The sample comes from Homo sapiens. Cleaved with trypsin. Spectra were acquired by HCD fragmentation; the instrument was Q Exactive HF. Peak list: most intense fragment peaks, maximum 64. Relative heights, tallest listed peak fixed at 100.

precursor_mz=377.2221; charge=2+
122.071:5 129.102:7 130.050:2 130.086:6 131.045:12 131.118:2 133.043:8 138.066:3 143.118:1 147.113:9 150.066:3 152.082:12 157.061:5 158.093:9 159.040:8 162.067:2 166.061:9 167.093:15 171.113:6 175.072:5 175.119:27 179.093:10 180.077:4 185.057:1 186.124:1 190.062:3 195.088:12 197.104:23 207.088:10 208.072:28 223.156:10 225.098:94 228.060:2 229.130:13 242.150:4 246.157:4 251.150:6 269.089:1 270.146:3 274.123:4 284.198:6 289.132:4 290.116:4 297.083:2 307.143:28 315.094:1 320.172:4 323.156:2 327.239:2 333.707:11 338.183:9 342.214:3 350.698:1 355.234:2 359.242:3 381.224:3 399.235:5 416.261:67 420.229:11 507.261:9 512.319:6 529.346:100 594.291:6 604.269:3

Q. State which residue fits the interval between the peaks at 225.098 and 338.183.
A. Spacing 113.085 -> leucine or isoleucine (L/I), residue mass 113.084.

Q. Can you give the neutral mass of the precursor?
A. Evaluating 2 × (m/z − 1.00728) gives 752.430 Da.

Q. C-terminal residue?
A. Arginine, i.e. R.

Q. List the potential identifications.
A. SHLGLAR
ID confidence: very high

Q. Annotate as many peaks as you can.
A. internal-LG-CO at 143.118, y1-NH3 at 158.093, internal-LG at 171.113, y1 at 175.119, a2 at 197.104, b2-H2O at 207.088, internal-HL-CO at 223.156, b2 at 225.098, y2-NH3 at 229.130, internal-GLA at 242.150, y2 at 246.157, internal-HL at 251.150, internal-LGL at 284.198, b3-H2O at 320.172, y6(2+) at 333.707, b3 at 338.183, y3-NH3 at 342.214, internal-LGLA at 355.234, y3 at 359.242, y4-NH3 at 399.235, y4 at 416.261, y5-NH3 at 512.319, y5 at 529.346

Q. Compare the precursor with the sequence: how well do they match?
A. By calculation the m/z is 377.2219, which means an error of +0.4 ppm.